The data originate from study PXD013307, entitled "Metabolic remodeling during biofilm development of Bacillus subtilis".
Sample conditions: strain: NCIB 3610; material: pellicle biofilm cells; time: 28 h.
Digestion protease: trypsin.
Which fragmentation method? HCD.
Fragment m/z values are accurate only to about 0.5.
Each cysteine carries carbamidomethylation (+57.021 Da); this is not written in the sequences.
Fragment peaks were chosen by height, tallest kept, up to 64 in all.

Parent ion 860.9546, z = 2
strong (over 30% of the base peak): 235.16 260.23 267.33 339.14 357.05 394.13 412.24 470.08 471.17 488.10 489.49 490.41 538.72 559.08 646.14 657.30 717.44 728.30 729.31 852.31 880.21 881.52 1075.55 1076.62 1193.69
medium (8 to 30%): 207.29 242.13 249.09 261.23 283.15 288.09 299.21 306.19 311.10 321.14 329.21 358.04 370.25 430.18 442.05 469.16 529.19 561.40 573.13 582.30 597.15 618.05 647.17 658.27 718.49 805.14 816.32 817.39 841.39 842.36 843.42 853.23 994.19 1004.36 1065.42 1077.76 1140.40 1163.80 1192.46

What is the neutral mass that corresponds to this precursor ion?
Result 1719.895 Da; calc: (m/z − 1.00728) × 2.

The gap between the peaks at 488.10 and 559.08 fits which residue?
Between the peaks lies a gap of 70.98, matching alanine (A), for which the residue mass is 71.04.

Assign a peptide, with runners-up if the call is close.
(pyro)-QGTSMASPHIAGAVAVIK
Estimated confidence: 99%
Not ruled out: n/a

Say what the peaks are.
242.13 -> y2-H2O or a3; 260.23 -> y2; 357.05 -> b4; 358.04 -> b4 13C; 412.24 -> y4-H2O; 430.18 -> y4; 470.08 -> b5-H2O; 488.10 -> b5; 529.19 -> y5; 538.72 -> y11²⁺; 559.08 -> b6; 561.40 -> b12²⁺; 582.30 -> y6-H2O; 646.14 -> b7; 657.30 -> y7; 658.27 -> y7 13C; 728.30 -> y8; 841.39 -> y9; 880.21 -> b9; 1075.55 -> y11; 1192.46 -> b13

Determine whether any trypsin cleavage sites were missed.
None were missed.

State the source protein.
Minor extracellular protease Vpr (vpr, P29141), residues 531 to 548.

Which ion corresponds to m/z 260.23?
The ion y2 accounts for m/z 260.23: the last 2 residues (IK), charge 1+.

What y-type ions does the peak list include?
y2, y4, y5, y7, y8, y9 and y11.